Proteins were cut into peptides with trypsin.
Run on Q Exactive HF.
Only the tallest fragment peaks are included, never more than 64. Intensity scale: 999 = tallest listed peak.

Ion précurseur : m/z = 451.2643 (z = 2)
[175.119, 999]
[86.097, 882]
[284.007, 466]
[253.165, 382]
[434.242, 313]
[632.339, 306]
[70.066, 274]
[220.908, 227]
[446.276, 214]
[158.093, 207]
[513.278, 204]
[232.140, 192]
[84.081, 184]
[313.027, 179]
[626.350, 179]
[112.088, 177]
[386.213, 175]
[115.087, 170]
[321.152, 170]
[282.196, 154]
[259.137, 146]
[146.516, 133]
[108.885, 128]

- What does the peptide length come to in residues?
  Length: 8 residues.

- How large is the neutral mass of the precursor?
  The expression (m/z − 1.00728) × 2 evaluates to 900.514 Da.

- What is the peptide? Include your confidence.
  LRGEGITR [98%]

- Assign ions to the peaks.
  86.097 Imm-L/I, 112.088 Imm-R-NH3, 158.093 y1-NH3, 175.119 y1, 253.165 b2-NH3, 259.137 y2-NH3, 386.213 y7-NH3 2+, 446.276 y4, 513.278 b5, 626.350 b6, 632.339 y6

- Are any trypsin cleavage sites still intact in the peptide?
  1 found, after R2.

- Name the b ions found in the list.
  b5 and b6.

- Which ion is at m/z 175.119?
  The peak at m/z 175.119 is the ion y1, which here means the last residue (R), charge 1+.